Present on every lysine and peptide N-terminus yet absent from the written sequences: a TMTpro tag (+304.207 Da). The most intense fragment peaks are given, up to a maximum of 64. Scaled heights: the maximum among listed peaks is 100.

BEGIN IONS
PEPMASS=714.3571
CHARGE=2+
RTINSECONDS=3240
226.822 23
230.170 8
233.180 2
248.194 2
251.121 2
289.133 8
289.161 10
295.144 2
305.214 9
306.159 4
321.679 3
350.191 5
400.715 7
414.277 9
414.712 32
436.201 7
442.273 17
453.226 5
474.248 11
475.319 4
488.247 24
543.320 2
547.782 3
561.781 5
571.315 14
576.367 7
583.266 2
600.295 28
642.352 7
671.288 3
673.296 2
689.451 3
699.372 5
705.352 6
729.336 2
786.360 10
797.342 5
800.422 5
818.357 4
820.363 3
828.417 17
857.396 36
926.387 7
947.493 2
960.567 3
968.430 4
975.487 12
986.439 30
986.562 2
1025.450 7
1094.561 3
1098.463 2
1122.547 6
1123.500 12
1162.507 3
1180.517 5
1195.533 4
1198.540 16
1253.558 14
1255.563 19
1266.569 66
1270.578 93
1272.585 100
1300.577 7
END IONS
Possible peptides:
  HEAGEFFMR [high, 99%]
Theoretical neutral mass: 1426.6988 Da
Explained intensity: 41%
Cleavages seen: 7 of 8
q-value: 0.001
Precursor neutral mass: 1426.700 Da
Specificity: one end was not made by the enzyme
Stretches of unproven order: M8-R9
Fragment assignments: 289.133 is y_2-NH3, 305.214 is whole tag, 306.159 is y_2, 350.191 is b_4++, 414.277 is a_1, 414.712 is b_5++, 436.201 is y_3-NH3, 442.273 is b_1, 453.226 is y_3, 488.247 is b_6++, 543.320 is a_2, 561.781 is b_7++, 571.315 is b_2, 583.266 is y_4-NH3, 600.295 is y_4, 642.352 is b_3, 699.372 is b_4, 705.352 is p-H2O++, 729.336 is y_5, 786.360 is y_6, 800.422 is a_5, 828.417 is b_5, 857.396 is y_7, 947.493 is a_6, 968.430 is y_8-H2O, 975.487 is b_6, 986.439 is y_8, 1094.561 is a_7, 1122.547 is b_7

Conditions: The digesting enzyme was trypsin. Measurements were performed with Orbitrap Fusion Lumos as the instrument.